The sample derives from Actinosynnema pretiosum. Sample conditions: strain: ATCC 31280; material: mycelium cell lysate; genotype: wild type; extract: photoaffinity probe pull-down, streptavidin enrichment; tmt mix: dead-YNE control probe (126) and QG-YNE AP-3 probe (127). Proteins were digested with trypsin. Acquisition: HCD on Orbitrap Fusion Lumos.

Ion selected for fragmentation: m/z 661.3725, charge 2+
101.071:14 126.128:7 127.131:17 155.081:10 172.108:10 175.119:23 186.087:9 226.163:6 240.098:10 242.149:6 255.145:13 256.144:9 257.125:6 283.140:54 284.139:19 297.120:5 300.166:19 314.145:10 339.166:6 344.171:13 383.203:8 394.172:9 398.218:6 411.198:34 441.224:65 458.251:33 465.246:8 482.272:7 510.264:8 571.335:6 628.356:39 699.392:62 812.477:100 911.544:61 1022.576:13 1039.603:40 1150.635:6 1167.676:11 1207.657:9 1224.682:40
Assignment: PGQQVLAGLPWR
Estimated confidence: 99%
Other candidates: -
Modifications: none
Molecular formula: C61H96N18O15
Monoisotopic mass: 1320.7303 Da
Explained intensity: 87%
Cleavages seen: 10 of 11
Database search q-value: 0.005
Species: Actinosynnema pretiosum
Precursor neutral mass: 1320.730 Da
Matched peaks:
812.48: y7
441.22: y3-NH3
699.39: y6
911.54: y8
283.14: b3
1224.68: y11
1039.60: y9
628.36: y5
411.20: b4
458.25: y3
175.12: y1
284.14: int. PW
101.07: imm(Q)
1022.58: y9-NH3
344.17: y2-NH3
255.15: a3
155.08: b2
314.15: int. GQQ
256.14: int. PW-CO
1207.66: y11-NH3
186.09: int. GQ
394.17: b4-NH3
383.20: a4
510.26: b5
482.27: a5
242.15: int. LAG
257.13: int. QQ
571.34: y4
1150.64: y10-NH3